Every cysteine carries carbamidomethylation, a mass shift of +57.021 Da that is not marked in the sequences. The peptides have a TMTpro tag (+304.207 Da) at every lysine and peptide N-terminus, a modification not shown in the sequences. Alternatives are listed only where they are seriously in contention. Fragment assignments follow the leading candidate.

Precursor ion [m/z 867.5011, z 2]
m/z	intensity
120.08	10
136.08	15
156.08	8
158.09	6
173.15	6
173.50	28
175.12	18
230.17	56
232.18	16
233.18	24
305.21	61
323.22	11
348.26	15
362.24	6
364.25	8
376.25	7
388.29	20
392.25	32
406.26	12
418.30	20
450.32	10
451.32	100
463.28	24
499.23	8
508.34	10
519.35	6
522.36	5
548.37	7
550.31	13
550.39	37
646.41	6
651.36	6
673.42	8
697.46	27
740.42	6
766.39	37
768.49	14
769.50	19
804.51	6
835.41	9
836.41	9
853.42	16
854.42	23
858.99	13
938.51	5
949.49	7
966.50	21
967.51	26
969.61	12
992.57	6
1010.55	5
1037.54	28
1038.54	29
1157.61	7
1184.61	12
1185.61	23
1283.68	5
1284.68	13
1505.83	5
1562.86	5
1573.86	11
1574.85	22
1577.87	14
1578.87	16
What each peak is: y1 +K at 451.32 | y2 +V at 550.39 | y3 +F at 697.46 | y4 +A at 768.49 | b1 +S at 392.25 | b2 +A at 463.28 | b3 +S at 550.31 | b4 +T at 651.36 | b5 +D at 766.39 | b6 +S at 853.42 | b7 +L at 966.50 | b8 +A at 1037.54 | b9 +F at 1184.61 | b10 +V at 1283.68 | b6-H2O at 835.41 | a1 at 364.25 | a7 at 938.51 | imm. F at 120.08 | whole tag at 305.21 | b6-H2O 13C at 836.41 | b7 13C at 967.51 | b8 13C at 1038.54
Best candidate: SASTDSLAFVK (99%)
Mods: only the fixed ones
Formula: C65[13C]14H130N14[15N]4O24
Bond coverage: 10 of 10
Protein: Carnitine O-acetyltransferase (Crat, Q704S8)
Measured neutral mass: 1732.988 Da
Order taken from the database: none

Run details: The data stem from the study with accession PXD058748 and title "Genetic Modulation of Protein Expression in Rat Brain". The sample was taken from Rattus norvegicus. Digested with trypsin. How were the spectra acquired? On Orbitrap Fusion, using HCD.